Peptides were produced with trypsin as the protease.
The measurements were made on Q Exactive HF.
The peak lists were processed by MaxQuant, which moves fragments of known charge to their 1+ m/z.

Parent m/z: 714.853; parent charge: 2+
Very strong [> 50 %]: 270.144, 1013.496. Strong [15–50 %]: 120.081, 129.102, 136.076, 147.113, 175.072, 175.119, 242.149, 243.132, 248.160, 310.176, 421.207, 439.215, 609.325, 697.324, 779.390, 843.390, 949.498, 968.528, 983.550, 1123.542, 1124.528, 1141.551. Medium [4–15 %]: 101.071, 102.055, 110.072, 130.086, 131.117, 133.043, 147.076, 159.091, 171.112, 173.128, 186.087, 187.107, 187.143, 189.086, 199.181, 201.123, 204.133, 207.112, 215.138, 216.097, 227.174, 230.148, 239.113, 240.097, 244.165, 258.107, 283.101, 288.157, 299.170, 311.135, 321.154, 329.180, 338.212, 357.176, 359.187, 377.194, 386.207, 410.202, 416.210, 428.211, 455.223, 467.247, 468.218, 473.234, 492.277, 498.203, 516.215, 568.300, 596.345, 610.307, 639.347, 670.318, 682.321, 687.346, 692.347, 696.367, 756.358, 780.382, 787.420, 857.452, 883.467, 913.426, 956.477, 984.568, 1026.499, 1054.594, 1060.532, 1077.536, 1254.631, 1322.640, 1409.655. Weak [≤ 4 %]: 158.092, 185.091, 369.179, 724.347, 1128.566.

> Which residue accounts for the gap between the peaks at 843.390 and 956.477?
Observed 113.087, residue mass 113.084, matched to leucine or isoleucine (L/I).

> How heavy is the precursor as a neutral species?
1427.691 Da. Working: subtract the proton mass 1.00728 from the m/z, then multiply by 2.

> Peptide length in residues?
A total of 13 residues.

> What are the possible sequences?
#1 SSIQGLSM(+15.99)GIEYK | 99%

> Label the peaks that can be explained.
101.071 imm(Q); 102.055 imm(E); 129.102 y(1)-H2O; 130.086 y(1)-NH3; 136.076 imm(Y); 147.076 a(2); 147.113 y(1); 158.092 internal-QG-CO; 171.112 internal-GL; 173.128 internal-SI-CO; 175.072 b(2); 186.087 internal-QG; 201.123 internal-SI; 215.138 internal-IE-CO; 242.149 internal-IQ; 243.132 internal-IE; 270.144 b(3)-H2O; 288.157 b(3); 299.170 internal-IQG; 310.176 y(2); 329.180 internal-SIQ; 416.210 b(4); 421.207 y(3)-H2O; 439.215 y(3); 455.223 b(5)-H2O; 473.234 b(5); 568.300 b(6)-H2O; 609.325 y(5); 756.358 y(6); 779.390 y(7)-CH4SO; 843.390 y(7); 949.498 y(9)-CH4SO; 956.477 y(8); 1013.496 y(9); 1123.542 y(10)-H2O; 1124.528 y(10)-NH3; 1141.551 y(10); 1254.631 y(11)

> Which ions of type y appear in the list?
y1, y2, y3, y5, y6, y7, y8, y9, y10 and y11.

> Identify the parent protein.
Probable WRKY transcription factor 61 (WRKY61, Q8VWV6), residues 107 to 119 (not unique: other genes encoding it, 3).